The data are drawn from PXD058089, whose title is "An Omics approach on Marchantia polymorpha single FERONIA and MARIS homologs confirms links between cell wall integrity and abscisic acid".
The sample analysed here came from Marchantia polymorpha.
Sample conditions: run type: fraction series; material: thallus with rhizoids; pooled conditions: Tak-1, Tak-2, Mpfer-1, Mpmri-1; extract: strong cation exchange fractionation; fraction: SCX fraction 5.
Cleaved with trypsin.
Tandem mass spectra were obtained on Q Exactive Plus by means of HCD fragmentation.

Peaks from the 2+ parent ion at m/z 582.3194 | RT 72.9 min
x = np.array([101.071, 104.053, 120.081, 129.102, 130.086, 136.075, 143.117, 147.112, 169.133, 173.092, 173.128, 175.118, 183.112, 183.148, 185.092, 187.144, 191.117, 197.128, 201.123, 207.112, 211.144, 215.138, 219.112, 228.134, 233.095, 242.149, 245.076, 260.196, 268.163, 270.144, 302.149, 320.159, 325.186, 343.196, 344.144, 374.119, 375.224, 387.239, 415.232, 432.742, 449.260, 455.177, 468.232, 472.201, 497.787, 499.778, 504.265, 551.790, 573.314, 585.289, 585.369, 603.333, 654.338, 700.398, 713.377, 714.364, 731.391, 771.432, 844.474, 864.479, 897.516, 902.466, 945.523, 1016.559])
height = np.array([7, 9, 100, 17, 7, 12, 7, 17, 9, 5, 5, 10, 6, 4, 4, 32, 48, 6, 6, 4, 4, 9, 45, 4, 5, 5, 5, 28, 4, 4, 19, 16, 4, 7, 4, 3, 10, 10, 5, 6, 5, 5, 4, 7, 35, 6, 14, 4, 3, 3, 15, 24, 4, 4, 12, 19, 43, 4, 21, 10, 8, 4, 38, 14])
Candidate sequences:
#1 FATIQVEDLK (99%)
PTMs: none
Theoretical neutral mass: 1162.6234 Da
Error: +0.7 ppm
Intensity explained: 74%
Bond coverage: 9 of 9
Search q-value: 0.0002
Organism: Marchantia polymorpha
Precursor neutral mass: 1162.624 Da
Order not fixed by the main ion series: none
Matched peaks: imm(Q) (101.071), imm(F) (120.081), y1-18 (129.102), y1-17 (130.086), y1 (147.112), internal AT (173.092), internal TI-28 (187.144), a2 (191.117), internal TI-18 (197.128), internal TI (215.138), b2 (219.112), internal QV (228.134), internal IQ (242.149), internal ED (245.076), y2 (260.196), b3-18 (302.149), b3 (320.159), internal TIQ-18 (325.186), internal TIQ (343.196), internal VED (344.144), y3 (375.224), b4-18 (415.232), internal QVED (472.201), y9-18(2+) (499.778), y4 (504.265), precursor-18(2+) (573.314), y5 (603.333), y6-18 (713.377), y6-17 (714.364), y6 (731.391), y7 (844.474), y8 (945.523), y9 (1016.559)